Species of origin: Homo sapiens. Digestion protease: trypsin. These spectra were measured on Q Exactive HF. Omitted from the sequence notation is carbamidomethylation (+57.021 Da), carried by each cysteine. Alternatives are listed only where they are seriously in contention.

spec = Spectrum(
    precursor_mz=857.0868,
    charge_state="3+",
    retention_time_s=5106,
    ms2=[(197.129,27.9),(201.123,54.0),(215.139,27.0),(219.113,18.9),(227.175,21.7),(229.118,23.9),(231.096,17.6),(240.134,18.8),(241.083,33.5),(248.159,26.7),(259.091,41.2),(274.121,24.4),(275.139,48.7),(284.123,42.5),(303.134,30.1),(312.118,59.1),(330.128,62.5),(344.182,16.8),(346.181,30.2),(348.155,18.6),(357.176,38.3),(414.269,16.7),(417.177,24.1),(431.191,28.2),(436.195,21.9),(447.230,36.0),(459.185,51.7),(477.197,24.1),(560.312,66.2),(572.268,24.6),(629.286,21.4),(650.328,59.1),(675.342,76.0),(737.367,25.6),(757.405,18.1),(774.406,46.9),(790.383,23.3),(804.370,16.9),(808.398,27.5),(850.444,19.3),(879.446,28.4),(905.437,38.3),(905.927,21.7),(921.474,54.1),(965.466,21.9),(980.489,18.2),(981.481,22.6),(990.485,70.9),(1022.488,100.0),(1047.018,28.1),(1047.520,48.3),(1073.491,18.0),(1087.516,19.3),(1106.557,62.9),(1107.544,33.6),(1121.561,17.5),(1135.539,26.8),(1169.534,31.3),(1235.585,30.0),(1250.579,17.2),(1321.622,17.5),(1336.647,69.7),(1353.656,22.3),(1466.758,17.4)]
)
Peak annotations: {"internal IT-H2O": 197.129, "internal DL-CO": 201.123, "internal IT": 215.139, "internal AF": 219.113, "internal DL": 229.118, "a2": 231.096, "b2-H2O": 241.083, "b2": 259.091, "b3-H2O": 312.118, "b3": 330.128, "y3": 346.181, "internal EAF": 348.155, "y4": 447.230, "b4-H2O": 459.185, "b4": 477.197, "y5": 560.312, "b5-H2O": 572.268, "b6-H2O": 629.286, "y6": 675.342, "y7": 774.406, "y16++": 905.437, "y8": 921.474, "y18-H2O++": 981.481, "y18++": 990.485, "y19++": 1047.018, "y19++ isotope": 1047.520, "y10": 1106.557, "y11": 1235.585, "y12": 1336.647}
Matches:
1. EEAFLGITDEKTEGQFVDLTGNR | confident, 99%
Chemical formula: C111H173N29O41 | Mass error: +1.6 ppm | Explained intensity: 55% | Bonds covered: 14 of 22 | Source protein: Mannose-binding protein C (MBL2, P11226) | Residues: 180-202 | Taxon: Homo sapiens | Measured neutral mass: 2568.239 Da
Looks chimeric with: LCYVALDFEQEM[Oxidation]ATAASSSSLEK (3+, m/z 856.06): b2 274.121, y6 650.328, y7 737.367, y8 808.398, y10 980.489